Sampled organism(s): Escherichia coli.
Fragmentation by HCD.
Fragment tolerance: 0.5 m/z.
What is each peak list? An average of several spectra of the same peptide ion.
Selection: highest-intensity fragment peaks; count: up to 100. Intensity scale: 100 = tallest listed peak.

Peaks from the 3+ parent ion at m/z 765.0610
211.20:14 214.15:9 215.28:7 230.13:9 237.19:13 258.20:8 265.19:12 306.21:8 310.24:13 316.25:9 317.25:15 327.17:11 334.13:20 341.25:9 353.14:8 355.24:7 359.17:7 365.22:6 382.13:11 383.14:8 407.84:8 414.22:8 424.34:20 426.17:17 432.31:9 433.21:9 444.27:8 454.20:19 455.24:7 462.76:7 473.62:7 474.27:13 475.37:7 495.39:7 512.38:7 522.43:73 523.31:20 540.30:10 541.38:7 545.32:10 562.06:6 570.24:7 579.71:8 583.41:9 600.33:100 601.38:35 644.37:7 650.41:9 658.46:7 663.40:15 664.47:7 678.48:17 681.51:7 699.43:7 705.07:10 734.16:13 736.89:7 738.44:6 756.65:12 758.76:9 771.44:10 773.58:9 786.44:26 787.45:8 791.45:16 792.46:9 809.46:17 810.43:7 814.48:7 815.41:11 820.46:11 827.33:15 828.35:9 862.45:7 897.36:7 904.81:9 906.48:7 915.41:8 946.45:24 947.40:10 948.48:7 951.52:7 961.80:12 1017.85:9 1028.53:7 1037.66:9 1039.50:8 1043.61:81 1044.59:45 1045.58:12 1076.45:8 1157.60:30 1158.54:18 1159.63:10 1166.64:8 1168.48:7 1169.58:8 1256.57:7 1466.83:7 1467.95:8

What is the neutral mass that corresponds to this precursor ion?
Computed: 2292.161 Da. Method: (m/z − 1.00728) × 3.

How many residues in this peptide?
Number of residues: 21.

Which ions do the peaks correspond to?
y3 317.25; y5 600.33; y6 699.43; y7 786.44; y8 946.45; y9 1043.61; y9 2+ 522.43; y10 1157.60; y11 1256.57; y13 1466.83; y13 2+ 734.16; b2 265.19; b8 827.33; b10 1037.66; y10-H2O 2+ 570.24; b3-H2O 334.13; b4-H2O 433.21; b8-H2O 809.46; b9-H2O 906.48; a2 237.19; y5 M+1 601.38; y7 M+1 787.45; b8-H2O M+1 810.43; b8 M+1 828.35; y8 M+1 947.40; y9 M+1 1044.59; y10 M+1 1158.54; y13 M+1 1467.95

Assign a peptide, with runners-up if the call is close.
YTSVSAFAPIVNPC(cam)SVPWGIK
Estimated probability: 0.99

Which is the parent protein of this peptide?
S-formylglutathione hydrolase YeiG (yeiG, P33018), residues 162 to 182.

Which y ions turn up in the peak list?
y3, y5, y6, y7, y8, y9, y10, y11 and y13.

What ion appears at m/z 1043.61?
The m/z 1043.61 peak is y9, meaning the last 9 residues (PCSVPWGIK), charge 1+.